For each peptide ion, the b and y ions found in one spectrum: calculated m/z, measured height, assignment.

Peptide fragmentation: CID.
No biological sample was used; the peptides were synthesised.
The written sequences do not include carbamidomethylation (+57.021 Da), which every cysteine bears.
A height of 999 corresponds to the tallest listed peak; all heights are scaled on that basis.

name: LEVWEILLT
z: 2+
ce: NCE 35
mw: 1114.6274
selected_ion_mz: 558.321
mz: [233.150, 243.134, 342.202, 346.234, 459.318, 528.282, 588.360, 657.324, 770.408, 774.440, 873.508, 883.492, 996.576, 1002.551]
intensity: [233, 602, 151, 465, 515, 337, 173, 249, 999, 76, 291, 309, 543, 61]
ann: ["y2", "b2", "b3", "y3", "y4", "b4", "y5", "b5", "b6", "y6", "y7", "b7", "b8", "y8"]

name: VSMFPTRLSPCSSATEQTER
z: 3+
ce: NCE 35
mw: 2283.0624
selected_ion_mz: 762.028
mz: [267.138, 304.162, 318.148, 331.659, 382.183, 405.209, 410.213, 417.701, 461.217, 465.217, 466.755, 510.271, 533.268, 562.269, 584.749, 633.275, 638.812, 662.310, 663.317, 676.791, 682.328, 725.844, 733.333, 763.358, 811.384, 811.887, 819.418, 834.395, 861.907, 876.408, 910.434, 921.427, 932.502, 940.438, 983.968, 990.961, 1008.459, 1019.534, 1049.488, 1055.483, 1093.004, 1116.587, 1168.490, 1265.543, 1276.618, 1363.650, 1450.682, 1521.719]
intensity: [5, 17, 62, 7, 7, 30, 6, 14, 12, 75, 8, 25, 72, 52, 69, 436, 58, 85, 42, 121, 50, 87, 108, 15, 23, 23, 24, 116, 41, 19, 999, 62, 76, 10, 359, 69, 80, 254, 229, 101, 95, 15, 32, 68, 8, 3, 3, 3]
ann: ["y4²⁺", "y2", "b3", "y5²⁺", "y6²⁺", "y3", "b7²⁺", "y7²⁺", "y8²⁺", "b4", "b8²⁺", "b9²⁺", "y4", "b5", "y10²⁺", "y11²⁺", "b11²⁺", "y5", "b6", "y12²⁺", "b12²⁺", "b13²⁺", "y13²⁺", "y6", "y14²⁺", "b15²⁺", "b7", "y7", "y15²⁺", "b16²⁺", "y16²⁺", "y8", "b8", "b17²⁺", "y17²⁺", "b18²⁺", "y9", "b9", "y18²⁺", "b19²⁺", "y19²⁺", "b10", "y10", "y11", "b11", "b12", "b13", "b14"]

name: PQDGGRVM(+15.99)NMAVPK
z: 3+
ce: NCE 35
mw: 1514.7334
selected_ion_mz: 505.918
mz: [147.113, 226.119, 244.166, 273.159, 306.148, 330.181, 341.146, 343.234, 398.167, 429.200, 453.233, 455.188, 486.222, 531.283, 545.312, 551.742, 559.794, 587.261, 588.305, 611.290, 636.795, 645.818, 659.354, 685.321, 709.848, 710.358, 806.390, 857.393, 905.458, 971.436, 1061.559, 1102.477, 1173.514, 1175.602, 1272.582]
intensity: [11, 185, 262, 2, 5, 5, 59, 30, 19, 27, 8, 25, 44, 15, 8, 43, 13, 295, 151, 21, 271, 999, 15, 43, 389, 389, 2, 15, 5, 5, 1, 3, 14, 19, 1]
ann: ["y1", "b2", "y2", "y5²⁺", "b6²⁺", "y6²⁺", "b3", "y3", "b4", "b8²⁺", "y8²⁺", "b5", "b9²⁺", "y9²⁺", "y5", "b10²⁺", "y10²⁺", "b11²⁺", "y11²⁺", "b6", "b12²⁺", "y12²⁺", "y6", "b13²⁺", "y13²⁺", "b7", "y7", "b8", "y8", "b9", "y9", "b10", "b11", "y11", "b12"]